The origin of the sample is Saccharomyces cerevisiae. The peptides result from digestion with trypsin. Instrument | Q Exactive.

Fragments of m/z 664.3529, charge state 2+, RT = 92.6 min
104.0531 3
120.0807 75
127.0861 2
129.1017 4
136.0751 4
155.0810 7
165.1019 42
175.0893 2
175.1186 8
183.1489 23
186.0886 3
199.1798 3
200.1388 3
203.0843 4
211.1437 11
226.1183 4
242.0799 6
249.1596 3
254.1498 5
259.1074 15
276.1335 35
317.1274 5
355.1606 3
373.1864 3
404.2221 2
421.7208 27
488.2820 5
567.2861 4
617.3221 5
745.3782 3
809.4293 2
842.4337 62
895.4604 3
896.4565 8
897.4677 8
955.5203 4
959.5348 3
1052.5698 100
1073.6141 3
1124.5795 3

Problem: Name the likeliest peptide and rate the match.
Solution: FQPLPQEAIER
Posterior probability: 99%
Alternatives: -

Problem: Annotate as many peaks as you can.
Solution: 120.0807 imm F | 175.1186 y1 | 183.1489 int(PL-CO) | 211.1437 int(PL) | 226.1183 int(QP) | 259.1074 b2-NH3 | 276.1335 b2 | 355.1606 int(PQE) | 373.1864 b3 | 421.7208 y7++ | 488.2820 y4 | 617.3221 y5 | 745.3782 y6 | 842.4337 y7 | 955.5203 y8 | 1052.5698 y9